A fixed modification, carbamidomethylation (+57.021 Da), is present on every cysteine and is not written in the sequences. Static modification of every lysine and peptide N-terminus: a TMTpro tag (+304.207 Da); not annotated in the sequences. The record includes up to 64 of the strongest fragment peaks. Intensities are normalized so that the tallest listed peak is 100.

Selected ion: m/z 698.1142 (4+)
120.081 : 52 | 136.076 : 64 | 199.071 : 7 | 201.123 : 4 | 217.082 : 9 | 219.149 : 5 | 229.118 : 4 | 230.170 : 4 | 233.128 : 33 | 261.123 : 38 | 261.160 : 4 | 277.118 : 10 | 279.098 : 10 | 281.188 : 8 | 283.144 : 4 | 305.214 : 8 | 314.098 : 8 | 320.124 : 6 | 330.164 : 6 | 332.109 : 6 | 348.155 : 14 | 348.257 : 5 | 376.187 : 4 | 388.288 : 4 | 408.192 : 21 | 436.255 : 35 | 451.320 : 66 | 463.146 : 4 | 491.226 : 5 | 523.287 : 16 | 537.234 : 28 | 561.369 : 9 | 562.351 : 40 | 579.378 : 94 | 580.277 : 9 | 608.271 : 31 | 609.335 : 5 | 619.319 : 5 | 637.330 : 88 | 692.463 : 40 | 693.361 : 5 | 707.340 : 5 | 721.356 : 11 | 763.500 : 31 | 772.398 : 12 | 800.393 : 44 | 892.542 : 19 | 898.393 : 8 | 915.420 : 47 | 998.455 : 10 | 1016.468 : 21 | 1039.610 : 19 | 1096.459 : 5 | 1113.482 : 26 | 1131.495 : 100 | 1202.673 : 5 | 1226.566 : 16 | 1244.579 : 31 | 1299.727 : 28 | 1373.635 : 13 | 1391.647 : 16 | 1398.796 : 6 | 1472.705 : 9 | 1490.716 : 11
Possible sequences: {"MSNYDTDLFVPYFEAIQK": "99%"}
Mods: only the fixed ones
Formula: C117[13C]14H195N23[15N]4O37S
Error: -0.1 ppm
Backbone bonds with an ion: 17 of 17
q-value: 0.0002
Protein match: Alanine--tRNA ligase, cytoplasmic (Aars1, P50475)
Observed mass: 2788.428 Da
Stretches of unproven order: none
Assignments: {"1131.495": "b7+", "579.378": "y2+", "637.330": "b3+", "451.320": "y1+", "136.076": "immonium Y", "120.081": "immonium F", "915.420": "b5+", "800.393": "b4+", "562.351": "y2-NH3+", "692.463": "y3+", "261.123": "int. PY", "436.255": "b1+", "233.128": "int. PY-CO", "608.271": "int. PYFEA", "763.500": "y4+", "1244.579": "b8+", "1299.727": "y8+", "537.234": "int. PYFE", "1113.482": "b7-H2O+", "408.192": "int. PYF", "1016.468": "b6+", "892.542": "y5+", "1039.610": "y6+", "1391.647": "b9+", "1226.566": "b8-H2O+", "523.287": "b2+", "348.155": "int. FEA", "1373.635": "b9-H2O+", "772.398": "a4+", "1490.716": "b10+", "721.356": "int. PYFEAI", "279.098": "int. YD", "277.118": "int. FE", "998.455": "b6-H2O+", "1472.705": "b10-H2O+", "561.369": "y2-H2O+", "217.082": "int. DT", "305.214": "tag ion", "898.393": "b5-NH3+", "314.098": "int. DTD-H2O", "199.071": "int. DT-H2O", "332.109": "int. DTD", "1398.796": "y9+", "330.164": "int. TDL", "1202.673": "y7+", "609.335": "a3+", "619.319": "b3-H2O+", "376.187": "int. DLF", "229.118": "int. DL", "201.123": "int. DL-CO", "261.160": "int. LF"}

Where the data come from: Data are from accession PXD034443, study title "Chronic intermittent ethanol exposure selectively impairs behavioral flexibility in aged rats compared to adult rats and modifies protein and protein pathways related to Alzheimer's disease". The biological source of the sample is Rattus norvegicus. Experimental condition: material: hippocampus; time: aged (70 weeks old at start); tmt mix: ethanol gavage and water gavage rats; fraction: 6. The digesting enzyme was trypsin. The instrument used was Q Exactive HF.